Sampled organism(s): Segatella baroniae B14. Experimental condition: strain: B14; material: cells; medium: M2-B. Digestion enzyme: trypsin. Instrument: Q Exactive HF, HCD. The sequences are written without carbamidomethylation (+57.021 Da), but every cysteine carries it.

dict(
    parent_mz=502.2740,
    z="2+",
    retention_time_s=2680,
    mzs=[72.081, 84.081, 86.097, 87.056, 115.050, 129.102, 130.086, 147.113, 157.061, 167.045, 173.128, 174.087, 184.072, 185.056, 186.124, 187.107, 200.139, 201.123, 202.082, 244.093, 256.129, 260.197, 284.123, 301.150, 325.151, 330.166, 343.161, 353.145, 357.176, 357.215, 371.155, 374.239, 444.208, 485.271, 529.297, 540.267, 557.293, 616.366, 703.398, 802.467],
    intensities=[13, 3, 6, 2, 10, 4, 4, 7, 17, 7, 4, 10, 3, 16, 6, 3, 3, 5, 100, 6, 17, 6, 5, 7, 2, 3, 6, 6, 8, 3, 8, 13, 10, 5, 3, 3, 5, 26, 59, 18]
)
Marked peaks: 147.11 [y1] | 260.20 [y2] | 374.24 [y3] | 616.37 [y5] | 703.40 [y6] | 802.47 [y7] | 202.08 [b2] | 301.15 [b3] | 129.10 [y1-H2O] | 130.09 [y1-NH3] | 357.22 [y3-NH3] | 485.27 [y4-H2O] | 184.07 [b2-H2O] | 185.06 [b2-NH3] | 284.12 [b3-NH3] | 371.16 [b4-NH3] | 174.09 [a2] | 173.13 [SL-CO internal] | 187.11 [VS internal] | 201.12 [SL internal] | 244.09 [EN internal] | 330.17 [SLE internal] | 357.18 [LEN internal] | 444.21 [SLEN internal] | 72.08 [imm. V] | 84.08 [imm. K-NH3] | 86.10 [imm. L/I] | 87.06 [imm. N]
Candidate peptides:
1. SNVSLENIK [0.99]
Modified residues: none; Elemental formula: C42H74N12O16; Theoretical neutral mass: 1002.5346 Da; Precursor mass error: -1.1 ppm; Share of listed intensity explained: 81%; Cleavages seen: 6 of 8; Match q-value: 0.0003; Protein: Putative lipoprotein (PBR_1964, D8DWD4)